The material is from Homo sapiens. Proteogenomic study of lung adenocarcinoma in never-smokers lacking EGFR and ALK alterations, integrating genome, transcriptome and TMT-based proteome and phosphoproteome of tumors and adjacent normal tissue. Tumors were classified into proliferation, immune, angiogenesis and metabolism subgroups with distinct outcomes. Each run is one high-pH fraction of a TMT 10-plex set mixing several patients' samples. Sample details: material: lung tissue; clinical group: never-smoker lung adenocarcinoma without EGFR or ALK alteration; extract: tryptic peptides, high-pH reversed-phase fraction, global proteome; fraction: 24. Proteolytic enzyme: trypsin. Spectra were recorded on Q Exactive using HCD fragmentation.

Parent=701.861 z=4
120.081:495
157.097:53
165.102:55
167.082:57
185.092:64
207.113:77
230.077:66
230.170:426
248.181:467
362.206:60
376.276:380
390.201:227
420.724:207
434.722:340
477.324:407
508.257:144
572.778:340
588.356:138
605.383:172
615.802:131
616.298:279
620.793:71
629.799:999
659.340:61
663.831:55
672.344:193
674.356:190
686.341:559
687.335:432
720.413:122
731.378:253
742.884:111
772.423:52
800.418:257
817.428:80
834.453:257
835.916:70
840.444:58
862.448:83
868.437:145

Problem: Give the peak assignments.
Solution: 120.081 -> Imm-F; 230.077 -> internal-DN; 230.170 -> intact tag; 376.276 -> y1; 434.722 -> b6^2; 477.324 -> y2; 508.257 -> b7^2; 572.778 -> b8^2; 588.356 -> y3-NH3; 605.383 -> y3; 620.793 -> b9-H2O^2; 629.799 -> b9^2; 674.356 -> b4; 686.341 -> b10^2; 720.413 -> y4; 731.378 -> b5; 742.884 -> b11^2; 817.428 -> y5-NH3; 834.453 -> y5; 835.916 -> b13^2; 840.444 -> a6; 868.437 -> b6

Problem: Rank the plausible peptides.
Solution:
* [TMT6plex]-DLTDGHFENILADNSVNDQTK[TMT6plex], probability 99%

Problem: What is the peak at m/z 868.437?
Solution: The signal at m/z 868.437 corresponds to b6, namely the first 6 residues (DLTDGH), charge 1+.

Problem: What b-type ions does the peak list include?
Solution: b4, b5, b6, b7, b8, b9, b10, b11 and b13.

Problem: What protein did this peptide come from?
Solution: Serpin B5 (SERPINB5, P36952), residues 138 to 158.

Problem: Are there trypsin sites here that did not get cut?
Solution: No site was missed.